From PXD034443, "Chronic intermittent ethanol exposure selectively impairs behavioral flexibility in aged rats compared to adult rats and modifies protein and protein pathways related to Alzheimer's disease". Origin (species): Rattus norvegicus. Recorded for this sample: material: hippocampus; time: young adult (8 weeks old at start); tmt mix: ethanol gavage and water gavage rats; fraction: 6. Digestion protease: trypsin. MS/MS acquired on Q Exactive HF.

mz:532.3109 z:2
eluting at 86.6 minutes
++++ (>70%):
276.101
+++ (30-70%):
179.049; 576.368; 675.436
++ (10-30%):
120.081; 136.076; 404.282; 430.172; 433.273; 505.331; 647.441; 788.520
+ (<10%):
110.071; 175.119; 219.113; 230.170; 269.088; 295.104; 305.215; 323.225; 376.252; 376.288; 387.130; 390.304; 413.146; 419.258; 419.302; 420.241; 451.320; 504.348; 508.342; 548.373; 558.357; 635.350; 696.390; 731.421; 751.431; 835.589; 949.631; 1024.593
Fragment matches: 179.049 y1+, 276.101 y2+, 404.282 b1+, 505.331 b2+, 576.368 b3+, 675.436 b4+, 788.520 b5+, 558.357 b3-H2O+, 376.288 a1+, 548.373 a3+, 647.441 a4+, 305.215 tag ion
Best hit: [TMTpro]-VTAVIPC[Carbamidomethyl]
Estimated confidence: high, 99%
Alternative assignments: none found
Molecular formula: C41[13C]7H83N9[15N]2O13S
Calculated mass: 1062.6068 Da
Precursor error: +0.4 ppm
Matched intensity: 68%
Bonds covered: 6 of 6
Cleavage: one end was not made by the enzyme